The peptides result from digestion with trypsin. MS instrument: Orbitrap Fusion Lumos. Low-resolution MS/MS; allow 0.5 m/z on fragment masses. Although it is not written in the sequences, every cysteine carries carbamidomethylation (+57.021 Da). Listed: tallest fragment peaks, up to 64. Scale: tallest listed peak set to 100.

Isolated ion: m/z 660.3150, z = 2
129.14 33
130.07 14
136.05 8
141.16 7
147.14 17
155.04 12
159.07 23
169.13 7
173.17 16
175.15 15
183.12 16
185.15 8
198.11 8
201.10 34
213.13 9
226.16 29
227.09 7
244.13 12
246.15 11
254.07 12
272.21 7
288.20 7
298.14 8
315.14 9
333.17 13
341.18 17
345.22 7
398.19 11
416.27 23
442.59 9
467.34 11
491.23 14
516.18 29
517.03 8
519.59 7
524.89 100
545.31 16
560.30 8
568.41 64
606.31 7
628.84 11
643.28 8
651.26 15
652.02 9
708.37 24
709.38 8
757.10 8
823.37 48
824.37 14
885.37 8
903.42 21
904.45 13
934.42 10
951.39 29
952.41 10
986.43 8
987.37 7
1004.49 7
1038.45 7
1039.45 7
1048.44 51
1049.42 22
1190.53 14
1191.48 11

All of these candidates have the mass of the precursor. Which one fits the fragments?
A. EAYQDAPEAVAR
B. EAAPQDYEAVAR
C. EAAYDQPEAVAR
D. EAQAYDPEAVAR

Choose B, EAAPQDYEAVAR.

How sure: 99%
Annotation: 136.05: immonium Y | 173.17: a2 | 175.15: y1 | 183.12: b2-H2O | 201.10: b2 | 244.13: a3 | 246.15: y2 | 254.07: b3-H2O | 272.21: b3 | 341.18: a4 | 345.22: y3 | 398.19: y4-H2O | 416.27: y4 | 467.34: y8-H2O(2+) | 524.89: y9(2+) | 545.31: y5 | 560.30: y10(2+) | 651.26: p-H2O(2+) | 708.37: y6 | 709.38: y6+i | 823.37: y7 | 824.37: y7+i | 934.42: y8-NH3 | 951.39: y8 | 952.41: y8+i | 1048.44: y9 | 1049.42: y9+i | 1190.53: y11 | 1191.48: y11+i